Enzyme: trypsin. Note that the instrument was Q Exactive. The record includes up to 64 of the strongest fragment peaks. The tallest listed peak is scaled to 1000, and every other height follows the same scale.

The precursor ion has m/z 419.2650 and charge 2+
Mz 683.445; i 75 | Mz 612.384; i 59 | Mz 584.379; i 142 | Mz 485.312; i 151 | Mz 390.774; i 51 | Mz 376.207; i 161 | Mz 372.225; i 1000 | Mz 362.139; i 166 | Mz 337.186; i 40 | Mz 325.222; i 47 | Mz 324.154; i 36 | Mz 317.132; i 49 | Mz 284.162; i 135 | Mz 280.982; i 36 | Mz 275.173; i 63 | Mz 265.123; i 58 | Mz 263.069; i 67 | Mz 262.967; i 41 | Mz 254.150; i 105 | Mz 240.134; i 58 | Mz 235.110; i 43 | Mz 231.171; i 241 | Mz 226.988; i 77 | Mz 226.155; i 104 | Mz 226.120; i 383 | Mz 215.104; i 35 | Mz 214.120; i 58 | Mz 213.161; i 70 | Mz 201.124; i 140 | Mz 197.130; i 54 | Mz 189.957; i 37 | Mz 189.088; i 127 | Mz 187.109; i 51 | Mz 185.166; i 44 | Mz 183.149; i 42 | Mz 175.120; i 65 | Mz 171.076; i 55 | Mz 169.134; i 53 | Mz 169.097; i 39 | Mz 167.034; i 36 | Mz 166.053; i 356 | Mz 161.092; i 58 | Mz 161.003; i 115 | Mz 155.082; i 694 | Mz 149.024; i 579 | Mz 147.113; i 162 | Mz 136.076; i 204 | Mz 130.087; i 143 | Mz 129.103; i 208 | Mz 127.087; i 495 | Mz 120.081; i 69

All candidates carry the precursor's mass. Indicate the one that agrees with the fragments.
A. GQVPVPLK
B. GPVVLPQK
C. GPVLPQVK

It is B, GPVVLPQK. Matched b and y ions by option: 1 for A, 8 for B and 5 for C.

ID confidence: 99%
What each peak is: a2 = 127.09 | y1-H2O = 129.10 | y1-NH3 = 130.09 | y1 = 147.11 | b2 = 155.08 | int(PV-CO) = 169.13 | int(VL-CO) = 185.17 | int(PV) = 197.13 | int(VL) = 213.16 | int(PQ) = 226.12 | a3 = 226.16 | b3 = 254.15 | y2 = 275.17 | y3 = 372.23 | y4 = 485.31 | y5 = 584.38 | y6 = 683.45